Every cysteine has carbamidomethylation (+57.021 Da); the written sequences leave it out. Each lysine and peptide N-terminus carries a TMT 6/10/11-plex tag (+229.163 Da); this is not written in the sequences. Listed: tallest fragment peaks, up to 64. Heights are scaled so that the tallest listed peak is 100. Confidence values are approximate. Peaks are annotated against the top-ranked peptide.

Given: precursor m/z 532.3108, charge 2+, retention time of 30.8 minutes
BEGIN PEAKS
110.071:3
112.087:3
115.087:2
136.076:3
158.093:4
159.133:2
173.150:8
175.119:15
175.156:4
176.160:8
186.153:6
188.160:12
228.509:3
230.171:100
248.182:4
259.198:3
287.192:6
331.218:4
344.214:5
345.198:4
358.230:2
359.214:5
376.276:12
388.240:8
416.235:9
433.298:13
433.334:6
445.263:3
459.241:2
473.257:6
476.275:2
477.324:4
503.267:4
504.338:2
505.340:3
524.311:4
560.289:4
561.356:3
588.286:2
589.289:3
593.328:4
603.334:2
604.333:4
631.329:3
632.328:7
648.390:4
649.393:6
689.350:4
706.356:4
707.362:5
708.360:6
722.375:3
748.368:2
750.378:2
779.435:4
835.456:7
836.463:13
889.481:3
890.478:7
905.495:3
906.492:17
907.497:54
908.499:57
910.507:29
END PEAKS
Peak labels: 376.276: y1; 433.298: y2; 504.338: y3; 561.356: y4; 648.390: y5; 287.192: b1; 416.235: b2; 503.267: b3; 560.289: b4; 631.329: b5; 259.198: a1; 388.240: a2; 603.334: a5; 230.171: tag ion
Leading candidate: GESGAGK
Confidence in the match: 0.80

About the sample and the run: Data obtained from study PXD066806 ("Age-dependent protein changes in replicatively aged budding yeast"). The material is from Saccharomyces cerevisiae. Sample details: strain: BY4743 (diploid); material: isolated nuclei. Proteins were proteolysed with trypsin. The instrument was Q Exactive.